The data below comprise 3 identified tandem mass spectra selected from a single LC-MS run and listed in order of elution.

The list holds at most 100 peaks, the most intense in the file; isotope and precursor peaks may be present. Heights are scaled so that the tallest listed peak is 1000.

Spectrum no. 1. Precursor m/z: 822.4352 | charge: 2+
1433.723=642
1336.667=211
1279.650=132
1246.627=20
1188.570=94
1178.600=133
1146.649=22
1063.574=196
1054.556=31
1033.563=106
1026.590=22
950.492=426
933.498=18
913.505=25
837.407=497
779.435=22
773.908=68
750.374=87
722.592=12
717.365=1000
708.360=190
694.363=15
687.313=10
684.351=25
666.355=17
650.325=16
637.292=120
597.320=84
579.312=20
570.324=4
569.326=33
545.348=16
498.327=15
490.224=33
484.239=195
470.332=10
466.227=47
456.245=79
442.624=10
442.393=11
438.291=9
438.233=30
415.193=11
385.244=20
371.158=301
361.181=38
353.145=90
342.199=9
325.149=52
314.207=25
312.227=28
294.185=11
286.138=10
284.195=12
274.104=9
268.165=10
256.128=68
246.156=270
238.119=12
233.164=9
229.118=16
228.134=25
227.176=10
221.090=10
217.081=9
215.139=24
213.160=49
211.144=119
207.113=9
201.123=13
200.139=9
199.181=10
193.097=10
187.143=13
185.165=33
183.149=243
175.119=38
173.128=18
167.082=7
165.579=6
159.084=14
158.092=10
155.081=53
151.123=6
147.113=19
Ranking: {"PLPGTDIISLFEDAR": "99%"}
Assignments:
155.08: internal PG
158.09: y1-NH3
173.13: internal IS-CO
175.12: y1
183.15: a2
199.18: internal II-CO
201.12: internal IS
211.14: b2
217.08: internal TD
227.18: internal II
229.12: internal DI
238.12: internal PGT-H2O
246.16: y2
256.13: internal PGT
268.17: internal LPG
274.10: internal GTD
314.21: internal IIS
342.20: internal DII
361.18: y3
371.16: internal PGTD
484.24: internal PGTDI
490.22: y4
597.32: internal PGTDII
637.29: y5
708.36: y13-H2O²⁺
717.37: y13²⁺
750.37: y6
773.91: y14²⁺
837.41: y7
950.49: y8
1063.57: y9
1178.60: y10
1279.65: y11
1336.67: y12
1433.72: y13

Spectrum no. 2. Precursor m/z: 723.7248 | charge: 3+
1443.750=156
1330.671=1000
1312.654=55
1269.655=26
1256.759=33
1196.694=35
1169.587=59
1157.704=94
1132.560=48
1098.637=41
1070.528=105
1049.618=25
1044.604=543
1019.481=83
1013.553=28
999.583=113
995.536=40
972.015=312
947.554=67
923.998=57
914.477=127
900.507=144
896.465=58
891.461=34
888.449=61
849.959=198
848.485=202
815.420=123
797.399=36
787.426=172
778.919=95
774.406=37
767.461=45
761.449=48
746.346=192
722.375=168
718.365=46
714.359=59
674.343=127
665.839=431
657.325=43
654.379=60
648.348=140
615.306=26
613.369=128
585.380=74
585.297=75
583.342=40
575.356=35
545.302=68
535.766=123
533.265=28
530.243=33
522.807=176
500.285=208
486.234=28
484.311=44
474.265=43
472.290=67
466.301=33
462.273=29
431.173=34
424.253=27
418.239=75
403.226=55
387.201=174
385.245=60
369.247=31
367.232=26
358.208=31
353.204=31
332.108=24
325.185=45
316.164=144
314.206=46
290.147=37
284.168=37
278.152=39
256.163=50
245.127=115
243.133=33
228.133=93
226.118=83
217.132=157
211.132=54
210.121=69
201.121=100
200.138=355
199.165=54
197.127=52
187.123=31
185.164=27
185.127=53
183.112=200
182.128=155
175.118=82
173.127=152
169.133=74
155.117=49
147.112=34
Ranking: {"RMEESIPQVVVLLEAAVER at M+1": "90%"}
Assignments:
175.12: y1
403.23: y3
474.27: y4
486.23: b8²⁺
500.29: y9²⁺
535.77: b9²⁺
545.30: y5
585.30: b10²⁺
654.38: y12-H2O²⁺
657.33: y6-NH3
674.34: y6
746.35: b6
787.43: y7
900.51: y8
924.00: b17-H2O²⁺
999.58: y9
1070.53: b9
1098.64: y10
1169.59: b10

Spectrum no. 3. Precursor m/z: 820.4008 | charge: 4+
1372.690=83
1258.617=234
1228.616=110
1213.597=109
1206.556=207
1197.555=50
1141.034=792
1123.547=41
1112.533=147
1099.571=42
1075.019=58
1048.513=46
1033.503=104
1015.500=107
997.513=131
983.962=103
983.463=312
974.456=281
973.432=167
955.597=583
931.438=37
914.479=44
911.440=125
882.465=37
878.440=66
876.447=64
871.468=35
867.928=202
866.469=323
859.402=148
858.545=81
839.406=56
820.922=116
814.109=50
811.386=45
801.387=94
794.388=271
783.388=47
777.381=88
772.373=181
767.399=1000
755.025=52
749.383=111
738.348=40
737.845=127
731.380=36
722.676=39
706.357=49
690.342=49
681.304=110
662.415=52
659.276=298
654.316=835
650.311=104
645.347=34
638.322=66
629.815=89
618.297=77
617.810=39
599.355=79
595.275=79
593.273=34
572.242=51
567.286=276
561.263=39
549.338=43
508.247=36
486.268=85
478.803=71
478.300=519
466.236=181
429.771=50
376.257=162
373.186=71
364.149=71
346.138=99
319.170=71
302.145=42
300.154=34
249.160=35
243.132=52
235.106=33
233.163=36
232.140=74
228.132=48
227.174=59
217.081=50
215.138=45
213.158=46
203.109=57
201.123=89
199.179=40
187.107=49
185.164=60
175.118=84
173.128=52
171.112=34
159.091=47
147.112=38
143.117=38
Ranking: {"DTFLDKDHFNQLLFSSGVTDMVLSTFSGR at M+1": "99%"}
Assignments:
173.13: internal VT-CO
175.12: y1
185.16: internal VL-CO
199.18: internal LL-CO
201.12: internal VT
213.16: internal VL
217.08: b2
227.17: internal LL
232.14: y2
235.11: internal FS
302.15: y3-NH3
319.17: y3
346.14: b3-H2O
364.15: b3
466.24: y4
567.29: y5
654.32: y6
681.30: b11²⁺
722.68: b19³⁺
737.85: b12²⁺
738.35: b12²⁺ 13C
749.38: y7-H2O
767.40: y7
772.37: y15²⁺
794.39: b13²⁺
859.40: b14-NH3²⁺
866.47: y8
867.93: b14²⁺
911.44: b15²⁺
974.46: b17-H2O²⁺
983.46: b17²⁺
983.96: b17²⁺ 13C
997.51: y9
1075.02: b19-NH3²⁺
1112.53: y10
1141.03: b20²⁺
1197.56: b21-H2O²⁺
1206.56: b21²⁺
1213.60: y11

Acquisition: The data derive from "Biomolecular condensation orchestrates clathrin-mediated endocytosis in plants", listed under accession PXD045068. Sample organism: Arabidopsis thaliana. PSB-D Arabidopsis cell suspension cultures expressing AtEH1-linker-TurboID; biotinylated proteins streptavidin-enriched and digested; LC-MS/MS on Q Exactive; Mascot search; enrichment scored against unrelated-bait TurboID datasets. Sample conditions: strain: PSB-D; material: cell suspension culture. Enzyme: trypsin. Mass spectrometer: Q Exactive.